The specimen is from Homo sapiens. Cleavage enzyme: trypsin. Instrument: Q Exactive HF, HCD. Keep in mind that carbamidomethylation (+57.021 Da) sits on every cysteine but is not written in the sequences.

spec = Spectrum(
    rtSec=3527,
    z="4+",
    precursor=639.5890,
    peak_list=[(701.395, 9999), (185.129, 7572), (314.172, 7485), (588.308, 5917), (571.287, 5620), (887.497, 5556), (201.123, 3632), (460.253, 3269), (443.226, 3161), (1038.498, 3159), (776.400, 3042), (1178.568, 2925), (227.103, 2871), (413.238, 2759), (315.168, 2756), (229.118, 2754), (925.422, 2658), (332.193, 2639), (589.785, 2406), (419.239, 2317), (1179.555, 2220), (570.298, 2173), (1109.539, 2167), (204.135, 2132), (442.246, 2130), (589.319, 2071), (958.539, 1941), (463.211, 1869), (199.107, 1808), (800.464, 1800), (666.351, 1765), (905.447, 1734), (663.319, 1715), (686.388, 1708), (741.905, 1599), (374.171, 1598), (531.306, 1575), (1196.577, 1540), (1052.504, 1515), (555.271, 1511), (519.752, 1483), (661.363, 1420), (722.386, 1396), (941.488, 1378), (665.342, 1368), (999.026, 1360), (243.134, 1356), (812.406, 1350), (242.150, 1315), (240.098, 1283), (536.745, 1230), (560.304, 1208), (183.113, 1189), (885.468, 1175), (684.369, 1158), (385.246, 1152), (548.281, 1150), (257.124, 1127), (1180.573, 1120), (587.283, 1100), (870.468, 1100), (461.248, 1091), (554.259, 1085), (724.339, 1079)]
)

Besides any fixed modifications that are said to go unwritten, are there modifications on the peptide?
Negative.

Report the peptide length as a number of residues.
The peptide is 24 residues long.

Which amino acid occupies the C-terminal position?
That is lysine (K).

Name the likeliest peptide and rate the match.
ALEVFPEFAAAHSNLASVLQQQGK
Confidence: 0.99
Lower-ranked matches: none close

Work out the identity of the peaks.
204.14 = y2 | 332.19 = y3 | 460.25 = y4 | 588.31 = y5 | 701.40 = y6 | 800.46 = y7 | 887.50 = y8 | 958.54 = y9 | 885.47 = y17^2 | 185.13 = b2 | 314.17 = b3 | 413.24 = b4 | 560.30 = b5 | 315.17 = y3-17 | 443.23 = y4-17 | 571.29 = y5-17 | 684.37 = y6-17 | 870.47 = y8-17 | 385.25 = a4 | 199.11 = internal PE-28 | 201.12 = internal EV-28 | 227.10 = internal PE | 229.12 = internal EV | 242.15 = internal LQ | 243.13 = internal LE | 257.12 = internal QQ | 374.17 = internal FPE | 587.28 = internal PEFAAA

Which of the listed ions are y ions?
y2, y3, y4, y5, y6, y7, y8, y9 and y17.

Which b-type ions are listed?
b2, b3, b4 and b5.

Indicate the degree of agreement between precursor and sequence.
m/z calculated: 639.5868. Resulting error: +3.5 ppm.

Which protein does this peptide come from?
UDP-N-acetylglucosamine--peptide N-acetylglucosaminyltransferase 110 kDa subunit (OGT, O15294), residues 353 to 376.